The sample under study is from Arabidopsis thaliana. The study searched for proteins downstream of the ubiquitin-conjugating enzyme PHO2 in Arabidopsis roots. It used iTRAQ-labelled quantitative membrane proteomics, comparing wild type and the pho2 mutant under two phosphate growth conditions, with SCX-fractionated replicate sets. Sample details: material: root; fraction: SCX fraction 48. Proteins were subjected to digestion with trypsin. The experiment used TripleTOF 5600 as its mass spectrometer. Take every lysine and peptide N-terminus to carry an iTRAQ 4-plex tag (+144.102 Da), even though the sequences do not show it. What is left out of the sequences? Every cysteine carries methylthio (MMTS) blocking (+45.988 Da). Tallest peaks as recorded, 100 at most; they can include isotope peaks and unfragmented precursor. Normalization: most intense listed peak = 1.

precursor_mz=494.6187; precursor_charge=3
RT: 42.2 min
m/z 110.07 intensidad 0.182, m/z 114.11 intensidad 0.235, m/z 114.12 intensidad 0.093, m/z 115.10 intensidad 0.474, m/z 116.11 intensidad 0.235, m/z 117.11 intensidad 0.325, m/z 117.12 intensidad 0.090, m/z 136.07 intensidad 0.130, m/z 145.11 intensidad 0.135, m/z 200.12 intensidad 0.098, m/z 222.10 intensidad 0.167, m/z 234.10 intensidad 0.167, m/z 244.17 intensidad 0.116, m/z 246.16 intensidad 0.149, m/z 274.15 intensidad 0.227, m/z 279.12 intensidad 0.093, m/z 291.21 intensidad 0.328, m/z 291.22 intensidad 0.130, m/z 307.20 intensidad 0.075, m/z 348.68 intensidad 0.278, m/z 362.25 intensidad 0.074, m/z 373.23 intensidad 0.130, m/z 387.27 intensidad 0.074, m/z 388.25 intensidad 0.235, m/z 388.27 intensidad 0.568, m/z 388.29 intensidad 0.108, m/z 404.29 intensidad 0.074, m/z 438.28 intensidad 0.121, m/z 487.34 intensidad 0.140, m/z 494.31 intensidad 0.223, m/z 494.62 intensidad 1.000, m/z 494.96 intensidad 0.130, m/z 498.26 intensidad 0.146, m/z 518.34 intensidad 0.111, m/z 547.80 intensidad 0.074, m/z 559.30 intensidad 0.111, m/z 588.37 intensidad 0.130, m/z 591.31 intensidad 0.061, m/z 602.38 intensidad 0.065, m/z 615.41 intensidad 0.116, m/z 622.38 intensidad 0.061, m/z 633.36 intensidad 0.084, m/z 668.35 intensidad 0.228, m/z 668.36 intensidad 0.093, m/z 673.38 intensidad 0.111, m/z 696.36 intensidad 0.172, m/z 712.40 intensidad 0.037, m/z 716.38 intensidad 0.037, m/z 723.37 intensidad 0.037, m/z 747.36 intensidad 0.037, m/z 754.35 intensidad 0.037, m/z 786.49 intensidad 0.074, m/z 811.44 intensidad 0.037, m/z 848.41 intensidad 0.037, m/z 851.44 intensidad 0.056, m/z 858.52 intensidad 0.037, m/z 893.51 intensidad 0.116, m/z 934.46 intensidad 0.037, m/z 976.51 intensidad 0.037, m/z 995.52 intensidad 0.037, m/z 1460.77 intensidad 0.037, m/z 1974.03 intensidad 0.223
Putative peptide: EVWHLADVPK
Reliability: secure, 99%
Elemental formula: C64[13C]6H108N16[15N]2O17
Theoretical neutral mass: 1480.8282 Da
Mass error: +4.1 ppm
Intensity explained: 50%
Bonds covered: 5 of 9
Fragment matches:
388.27 → y2
487.34 → y3
244.17 → y3²⁺
786.49 → y6
373.23 → b2
559.30 → b3
696.36 → b4
348.68 → b4²⁺
498.26 → b7²⁺
547.80 → b8²⁺
246.16 → a1
668.36 → a4
494.62 → precursor³⁺
114.11 → reporter
115.10 → reporter
116.11 → reporter
117.11 → reporter
117.12 → reporter
494.96 → precursor³⁺ isotope